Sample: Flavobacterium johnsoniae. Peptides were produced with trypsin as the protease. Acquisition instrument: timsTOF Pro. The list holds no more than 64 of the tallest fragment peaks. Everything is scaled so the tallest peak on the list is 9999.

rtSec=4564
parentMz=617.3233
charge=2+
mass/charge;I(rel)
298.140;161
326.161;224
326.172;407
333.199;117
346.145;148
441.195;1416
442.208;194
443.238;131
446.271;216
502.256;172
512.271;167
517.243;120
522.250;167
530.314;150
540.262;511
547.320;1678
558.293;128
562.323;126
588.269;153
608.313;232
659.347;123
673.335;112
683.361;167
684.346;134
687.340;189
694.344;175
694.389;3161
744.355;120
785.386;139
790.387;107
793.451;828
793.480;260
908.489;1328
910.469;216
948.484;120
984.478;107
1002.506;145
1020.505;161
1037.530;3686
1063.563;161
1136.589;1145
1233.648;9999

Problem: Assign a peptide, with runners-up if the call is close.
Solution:
#1 PVEDVFTITGR: confident

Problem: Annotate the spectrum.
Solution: b3 = 326.172, b4 = 441.195, y4 = 446.271, a5 = 512.271, b5-H2O = 522.250, b5 = 540.262, y5 = 547.320, precursor-H2O^2 = 608.313, b6 = 687.340, y6 = 694.389, y7 = 793.451, y8 = 908.489, b9 = 1002.506, y9-NH3 = 1020.505, y9 = 1037.530, y10 = 1136.589, precursor = 1233.648

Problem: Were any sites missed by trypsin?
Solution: Zero.

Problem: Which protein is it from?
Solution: Elongation factor Tu (tuf, A5FIJ9), residues 214 to 224.